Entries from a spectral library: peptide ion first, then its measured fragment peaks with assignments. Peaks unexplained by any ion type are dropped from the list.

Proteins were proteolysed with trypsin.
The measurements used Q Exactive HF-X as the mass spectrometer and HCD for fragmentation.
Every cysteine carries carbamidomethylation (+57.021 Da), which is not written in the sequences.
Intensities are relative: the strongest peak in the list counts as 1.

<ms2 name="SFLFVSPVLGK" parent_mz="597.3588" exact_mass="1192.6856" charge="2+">
<peaks>
  <Peak mz="120.083" relInt="0.26" annotation="imm(F)"/>
  <Peak mz="129.104" relInt="0.07" annotation="y(1)-H2O"/>
  <Peak mz="130.088" relInt="0.03" annotation="y(1)-NH3"/>
  <Peak mz="147.115" relInt="0.04" annotation="y(1)"/>
  <Peak mz="169.136" relInt="0.04" annotation="internal PV-CO"/>
  <Peak mz="187.109" relInt="0.02" annotation="y(2)-NH3"/>
  <Peak mz="197.131" relInt="0.06" annotation="internal PV"/>
  <Peak mz="204.137" relInt="0.10" annotation="y(2)"/>
  <Peak mz="207.116" relInt="1.00" annotation="a(2)"/>
  <Peak mz="233.168" relInt="0.25" annotation="internal FL-CO"/>
  <Peak mz="235.111" relInt="0.96" annotation="b(2)"/>
  <Peak mz="261.163" relInt="0.14" annotation="internal FL"/>
  <Peak mz="284.164" relInt="0.09" annotation="internal VSP"/>
  <Peak mz="310.216" relInt="0.04" annotation="internal PVL"/>
  <Peak mz="317.223" relInt="0.19" annotation="y(3)"/>
  <Peak mz="330.183" relInt="0.02" annotation="b(3)-H2O"/>
  <Peak mz="348.196" relInt="0.39" annotation="b(3)"/>
  <Peak mz="360.234" relInt="0.03" annotation="internal LFV"/>
  <Peak mz="383.234" relInt="0.03" annotation="internal VSPV"/>
  <Peak mz="397.250" relInt="0.03" annotation="internal SPVL"/>
  <Peak mz="467.272" relInt="0.04" annotation="a(4)"/>
  <Peak mz="480.306" relInt="0.02" annotation="y(9)++"/>
  <Peak mz="495.263" relInt="0.05" annotation="b(4)"/>
  <Peak mz="496.322" relInt="0.03" annotation="y(5)-NH3"/>
  <Peak mz="513.346" relInt="0.31" annotation="y(5)"/>
  <Peak mz="582.368" relInt="0.03" annotation="y(6)-H2O"/>
  <Peak mz="600.381" relInt="0.48" annotation="y(6)"/>
  <Peak mz="699.449" relInt="0.54" annotation="y(7)"/>
  <Peak mz="846.520" relInt="0.57" annotation="y(8)"/>
  <Peak mz="959.606" relInt="0.28" annotation="y(9)"/>
</peaks>
</ms2>
Conf.: almost certain, 99%

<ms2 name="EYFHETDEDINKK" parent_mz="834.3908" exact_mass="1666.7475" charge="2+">
<peaks>
  <Peak mz="110.073" relInt="0.22" annotation="imm(H)"/>
  <Peak mz="120.083" relInt="0.12" annotation="imm(F)"/>
  <Peak mz="129.104" relInt="0.44" annotation="y(1)-H2O"/>
  <Peak mz="130.088" relInt="0.08" annotation="y(1)-NH3"/>
  <Peak mz="147.115" relInt="0.17" annotation="y(1)"/>
  <Peak mz="243.149" relInt="0.15" annotation="internal NK"/>
  <Peak mz="257.143" relInt="0.04" annotation="internal FH-CO"/>
  <Peak mz="265.122" relInt="0.17" annotation="a(2)"/>
  <Peak mz="267.112" relInt="0.06" annotation="internal HE"/>
  <Peak mz="275.106" relInt="0.03" annotation="b(2)-H2O"/>
  <Peak mz="275.212" relInt="0.18" annotation="y(2)"/>
  <Peak mz="285.139" relInt="0.10" annotation="internal FH"/>
  <Peak mz="293.117" relInt="0.23" annotation="b(2)"/>
  <Peak mz="372.229" relInt="0.04" annotation="y(3)-NH3"/>
  <Peak mz="389.257" relInt="0.20" annotation="y(3)"/>
  <Peak mz="414.180" relInt="0.05" annotation="internal FHE"/>
  <Peak mz="502.341" relInt="0.22" annotation="y(4)"/>
  <Peak mz="549.253" relInt="0.09" annotation="a(4)"/>
  <Peak mz="559.236" relInt="0.09" annotation="b(4)-H2O"/>
  <Peak mz="577.249" relInt="0.17" annotation="b(4)"/>
  <Peak mz="605.797" relInt="0.05" annotation="y(10)-H2O++"/>
  <Peak mz="606.293" relInt="0.07" annotation="y(10)-NH3++"/>
  <Peak mz="614.803" relInt="0.52" annotation="y(10)++"/>
  <Peak mz="617.372" relInt="0.07" annotation="y(5)"/>
  <Peak mz="678.301" relInt="0.05" annotation="a(5)"/>
  <Peak mz="679.326" relInt="0.04" annotation="y(11)-H2O++"/>
  <Peak mz="679.830" relInt="0.04" annotation="y(11)-NH3++"/>
  <Peak mz="688.342" relInt="0.32" annotation="y(11)++"/>
  <Peak mz="706.293" relInt="0.16" annotation="b(5)"/>
  <Peak mz="746.414" relInt="0.14" annotation="y(6)"/>
  <Peak mz="761.346" relInt="0.04" annotation="b(12)++"/>
  <Peak mz="761.843" relInt="0.05" annotation="b(12)++ iso1"/>
  <Peak mz="769.870" relInt="0.12" annotation="y(12)++"/>
  <Peak mz="807.341" relInt="0.05" annotation="b(6)"/>
  <Peak mz="825.388" relInt="1.00" annotation="p-H2O++"/>
  <Peak mz="861.442" relInt="0.09" annotation="y(7)"/>
  <Peak mz="904.359" relInt="0.06" annotation="b(7)-H2O"/>
  <Peak mz="922.362" relInt="0.08" annotation="b(7)"/>
  <Peak mz="962.492" relInt="0.28" annotation="y(8)"/>
  <Peak mz="1051.418" relInt="0.05" annotation="b(8)"/>
  <Peak mz="1073.532" relInt="0.06" annotation="y(9)-H2O"/>
  <Peak mz="1074.518" relInt="0.04" annotation="y(9)-NH3"/>
  <Peak mz="1091.536" relInt="0.34" annotation="y(9)"/>
  <Peak mz="1148.430" relInt="0.14" annotation="b(9)-H2O"/>
  <Peak mz="1166.441" relInt="0.25" annotation="b(9)"/>
  <Peak mz="1228.600" relInt="0.19" annotation="y(10)"/>
  <Peak mz="1261.514" relInt="0.07" annotation="b(10)-H2O"/>
  <Peak mz="1279.525" relInt="0.12" annotation="b(10)"/>
  <Peak mz="1393.572" relInt="0.09" annotation="b(11)"/>
  <Peak mz="1521.666" relInt="0.04" annotation="b(12)"/>
</peaks>
</ms2>
Conf.: almost certain, 99%